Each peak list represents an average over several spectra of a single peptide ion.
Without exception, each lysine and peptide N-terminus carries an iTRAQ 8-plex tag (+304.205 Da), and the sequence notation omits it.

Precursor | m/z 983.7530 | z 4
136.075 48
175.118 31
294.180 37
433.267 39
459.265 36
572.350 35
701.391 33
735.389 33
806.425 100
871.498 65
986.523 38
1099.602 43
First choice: QSQSAPLTVEEQIM[Oxidation]TIYTGTNGYLDGLEIGQVR (strong)
Theoretical neutral mass: 3930.9828 Da
Bond coverage: 10 of 32
From protein: ATP synthase subunit alpha, chloroplastic (atpA, P56757)
Position in protein: 423-455
Protein's organism: Arabidopsis thaliana
Order taken from the database: S2-S4, P6-Y23, G26-L27, G30-V32
Peaks accounted for: {"175.118": "y1", "459.265": "y4", "572.350": "y5", "701.391": "y6", "871.498": "y8", "986.523": "y9", "1099.602": "y10", "433.267": "b1", "735.389": "b4", "806.425": "b5", "136.075": "immonium Y"}

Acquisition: Derived from Arabidopsis thaliana. Frag. method: HCD.